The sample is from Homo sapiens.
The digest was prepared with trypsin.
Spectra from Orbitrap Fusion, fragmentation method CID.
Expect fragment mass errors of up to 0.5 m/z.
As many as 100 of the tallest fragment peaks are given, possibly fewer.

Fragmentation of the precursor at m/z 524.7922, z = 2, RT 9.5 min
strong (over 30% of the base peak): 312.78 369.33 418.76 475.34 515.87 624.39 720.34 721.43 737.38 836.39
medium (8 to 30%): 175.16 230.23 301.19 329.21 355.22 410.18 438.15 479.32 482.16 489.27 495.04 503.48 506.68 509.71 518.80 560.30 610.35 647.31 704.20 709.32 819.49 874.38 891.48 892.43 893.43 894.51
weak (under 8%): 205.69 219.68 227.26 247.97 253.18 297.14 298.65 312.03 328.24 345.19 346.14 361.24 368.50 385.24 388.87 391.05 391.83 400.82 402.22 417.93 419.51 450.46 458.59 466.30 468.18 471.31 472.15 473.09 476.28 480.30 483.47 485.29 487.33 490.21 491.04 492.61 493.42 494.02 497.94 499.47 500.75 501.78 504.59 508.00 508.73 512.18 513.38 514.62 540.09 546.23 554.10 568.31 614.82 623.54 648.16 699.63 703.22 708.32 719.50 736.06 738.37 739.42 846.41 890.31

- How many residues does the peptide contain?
  Number of residues: 7.

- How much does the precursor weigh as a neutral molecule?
  Applying (m/z − 1.00728) × 2 yields 1047.570 Da.

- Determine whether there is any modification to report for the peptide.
  Yes, as follows: a TMT 6/10/11-plex tag on the N-terminus, carbamidomethylation on C2 and acetylation on K6.

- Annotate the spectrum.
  [(175.16, "y1"), (345.19, "y2"), (402.22, "y3"), (720.34, "y6"), (329.21, "b1"), (647.31, "b4"), (704.20, "b5"), (874.38, "b6"), (385.24, "y3-NH3"), (301.19, "a1"), (489.27, "b2 or y4"), (560.30, "b3 or y5"), (515.87, "precursor-H2O++"), (648.16, "b4 13C")]

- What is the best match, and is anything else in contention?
  [+229.1629]-VC[+57.0215]ASGK[+42.0106]R [98%]

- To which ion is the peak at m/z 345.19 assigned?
  The peak at m/z 345.19 is the ion y2, which here means the last 2 residues (KR), charge 1+.

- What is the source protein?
  Serine/threonine-protein phosphatase 2A 55 kDa regulatory subunit B alpha isoform (PPP2R2A, P63151), residues 397 to 403.

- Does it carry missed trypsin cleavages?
  None were missed.